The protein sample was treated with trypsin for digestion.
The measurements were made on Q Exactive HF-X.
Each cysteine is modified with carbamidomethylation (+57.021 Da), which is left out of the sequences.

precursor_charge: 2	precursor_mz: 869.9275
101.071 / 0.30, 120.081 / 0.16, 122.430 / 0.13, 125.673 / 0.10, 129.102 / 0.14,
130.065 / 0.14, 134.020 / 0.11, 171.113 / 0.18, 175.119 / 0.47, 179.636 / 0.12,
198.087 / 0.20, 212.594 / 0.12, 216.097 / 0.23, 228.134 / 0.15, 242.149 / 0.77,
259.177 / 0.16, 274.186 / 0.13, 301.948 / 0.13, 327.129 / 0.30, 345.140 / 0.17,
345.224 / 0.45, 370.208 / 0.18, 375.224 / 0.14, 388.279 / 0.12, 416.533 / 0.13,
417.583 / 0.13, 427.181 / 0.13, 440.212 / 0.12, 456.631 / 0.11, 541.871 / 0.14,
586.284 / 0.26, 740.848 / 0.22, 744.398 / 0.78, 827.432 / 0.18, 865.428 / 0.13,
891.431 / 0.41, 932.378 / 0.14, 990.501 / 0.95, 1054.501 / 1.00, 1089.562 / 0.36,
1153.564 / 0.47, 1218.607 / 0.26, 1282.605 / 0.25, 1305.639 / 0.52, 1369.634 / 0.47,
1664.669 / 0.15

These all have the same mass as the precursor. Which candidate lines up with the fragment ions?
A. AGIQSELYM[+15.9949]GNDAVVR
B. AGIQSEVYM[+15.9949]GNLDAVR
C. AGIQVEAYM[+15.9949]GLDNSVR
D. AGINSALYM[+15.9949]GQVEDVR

Candidate B: AGIQSEVYM[+15.9949]GNLDAVR.

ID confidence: 99%
Fragment matches: 1054.501 (y9) | 990.501 (y9-CH4SO) | 744.398 (y7) | 242.149 (b3) | 1305.639 (y12-CH4SO) | 175.119 (y1) | 1153.564 (y10) | 1369.634 (y12) | 345.224 (y3) | 891.431 (y8) | 1089.562 (y10-CH4SO) | 101.071 (a2) | 327.129 (int. QSE-H2O) | 586.284 (b6) | 1218.607 (y11-CH4SO) | 1282.605 (y11) | 216.097 (int. QS) | 198.087 (int. QS-H2O) | 827.432 (y8-CH4SO) | 370.208 (b4) | 171.113 (int. GI) | 345.140 (int. QSE) | 228.134 (int. NL) | 274.186 (y2) | 440.212 (b5-NH3)